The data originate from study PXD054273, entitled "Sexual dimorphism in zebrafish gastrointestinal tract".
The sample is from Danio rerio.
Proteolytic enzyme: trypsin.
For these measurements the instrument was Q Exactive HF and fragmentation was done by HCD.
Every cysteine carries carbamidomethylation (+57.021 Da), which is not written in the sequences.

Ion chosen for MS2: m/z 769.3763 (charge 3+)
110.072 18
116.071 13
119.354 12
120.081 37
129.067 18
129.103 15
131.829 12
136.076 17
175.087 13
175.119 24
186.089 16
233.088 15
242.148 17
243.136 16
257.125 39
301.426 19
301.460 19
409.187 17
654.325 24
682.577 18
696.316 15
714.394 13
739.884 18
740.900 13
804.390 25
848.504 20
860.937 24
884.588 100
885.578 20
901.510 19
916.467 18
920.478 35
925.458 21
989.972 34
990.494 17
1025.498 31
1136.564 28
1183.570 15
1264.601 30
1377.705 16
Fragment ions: 175.119: y1+ +R, 920.478: y7+, 1136.564: y9+ +ES, 1264.601: y10+ +Q, 1377.705: y11+ +L, 739.884: y12++ +T, 804.390: y13++ +E, 860.937: y14++ +L, 925.458: y15++ +E, 989.972: y16++ +E, 1025.498: y17++ +A, 129.067: b2+ +AG, 257.125: b3+ +Q, 990.494: y8-NH3+, 916.467: y15-H2O++, 186.089: int GQ, 242.148: int LQ, 136.076: immonium Y
Peptide: AGQAEELETLQESPIYKEDR
Reliability: 99%
Competing matches: none
Mods: none; Molecular formula: C98H156N26O38; Calculated mass: 2305.1074 Da; Mass error: -0.1 ppm; Share of listed intensity explained: 48%; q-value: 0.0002; Protein: Palmitoyl-protein thioesterase 1 (ppt1, F1R8J6); Protein positions: 246-265; Taxon: Danio rerio